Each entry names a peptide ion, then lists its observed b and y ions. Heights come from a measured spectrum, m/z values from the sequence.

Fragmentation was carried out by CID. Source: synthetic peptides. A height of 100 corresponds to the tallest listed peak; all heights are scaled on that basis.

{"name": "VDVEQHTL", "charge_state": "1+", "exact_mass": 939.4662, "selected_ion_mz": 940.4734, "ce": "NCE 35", "Mz": [370.208,443.214,498.267,571.272,627.310,708.331,726.378,809.379], "relInt": [17,2,7,5,6,94,53,100], "ann": ["y3","b4","y4","b5","y5","b6","y6","b7"]}

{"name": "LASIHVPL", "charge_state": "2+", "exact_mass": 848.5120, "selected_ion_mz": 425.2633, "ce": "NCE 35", "Mz": [185.128,229.155,272.160,328.223,333.203,359.716,368.721,465.282,522.303,578.366,621.372,665.398,718.425,736.435], "relInt": [37,42,4,7,4,11,2,5,7,5,34,100,5,14], "ann": ["b2","y2","b3","y3","y6²⁺","b7²⁺","y7²⁺","y4","b5","y5","b6","y6","b7","y7"]}

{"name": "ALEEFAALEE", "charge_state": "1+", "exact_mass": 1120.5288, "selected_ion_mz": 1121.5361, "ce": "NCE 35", "Mz": [443.214,532.261,590.282,661.319,679.330,732.356,808.372,845.440,937.415,974.483], "relInt": [2,4,3,13,3,43,2,85,2,100], "ann": ["b4","y5","b5","b6","y6","b7","y7","b8","y8","b9"]}

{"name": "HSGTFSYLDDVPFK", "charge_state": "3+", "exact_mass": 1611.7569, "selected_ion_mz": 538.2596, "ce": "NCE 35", "Mz": [294.181,309.138,360.682,383.167,390.669,391.234,417.224,447.211,490.302,498.755,504.725,530.236,562.238,605.329,611.772,617.268,660.299,720.356,733.833,780.331,833.440,893.415,996.504,1123.469], "relInt": [2,2,1,2,11,52,32,88,7,10,6,9,8,16,65,15,5,100,14,55,26,1,2,4], "ann": ["y2","b6²⁺","y6²⁺","b4","b7²⁺","y3","y7²⁺","b8²⁺","y4","y8²⁺","b9²⁺","b5","b10²⁺","y5","b11²⁺","b6","b12²⁺","y6","b13²⁺","b7","y7","b8","y8","b10"]}

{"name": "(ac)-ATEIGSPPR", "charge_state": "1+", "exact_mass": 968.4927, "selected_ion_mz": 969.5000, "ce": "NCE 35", "Mz": [344.145,369.224,456.257,457.229,513.278,514.251,601.283,626.362,698.336,755.405,795.388,856.452], "relInt": [9,20,6,14,7,8,2,100,1,6,2,9], "ann": ["b3","y3","y4","b4","y5","b5","b6","y6","b7","y7","b8","y8"]}

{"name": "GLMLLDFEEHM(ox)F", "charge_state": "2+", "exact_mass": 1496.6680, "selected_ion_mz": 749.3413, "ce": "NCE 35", "Mz": [302.153,313.122,415.237,450.181,528.321,579.223,593.284,598.768,643.348,664.289,666.802,708.266,720.831,790.417,855.334,919.459,970.361,1048.502,1083.445,1185.561,1196.529,1327.570], "relInt": [11,7,20,15,30,15,13,7,15,28,11,33,11,15,30,13,100,11,50,7,17,2], "ann": ["b3","y2","b4","y3","b5","y4","b10²⁺","y9²⁺","b6","y10²⁺","b11²⁺","y5","y11²⁺","b7","y6","b8","y7","b9","y8","b10","y9","y10"]}

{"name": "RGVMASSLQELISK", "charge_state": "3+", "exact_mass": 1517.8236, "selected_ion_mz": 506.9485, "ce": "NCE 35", "Mz": [234.145,258.142,301.658,313.198,345.174,347.229,359.211,401.716,415.753,444.239,459.269,460.313,465.745,515.276,530.266,538.303,586.808,589.356,602.308,603.824,643.350,653.358,686.866,689.340,717.414,802.424,830.498,917.530,1059.525,1172.609], "relInt": [40,3,3,2,5,42,15,37,13,5,10,20,23,10,28,2,63,45,13,3,78,8,38,30,100,12,8,3,2,2], "ann": ["y2","b5²⁺","b6²⁺","b3","b7²⁺","y3","y6²⁺","b8²⁺","y7²⁺","b4","y8²⁺","y4","b9²⁺","b5","b10²⁺","y10²⁺","b11²⁺","y5","b6","y11²⁺","b12²⁺","y12²⁺","b13²⁺","b7","y6","b8","y7","y8","b10","b11"]}

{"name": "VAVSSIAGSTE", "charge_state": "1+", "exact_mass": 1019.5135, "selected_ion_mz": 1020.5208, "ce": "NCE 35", "Mz": [357.213,444.245,464.199,557.329,577.283,628.366,664.315,685.388,751.347,772.420,850.415,873.468,921.452], "relInt": [2,2,8,28,12,34,10,31,18,27,16,100,2], "ann": ["b4","b5","y5","b6","y6","b7","y7","b8","y8","b9","y9","b10","y10"]}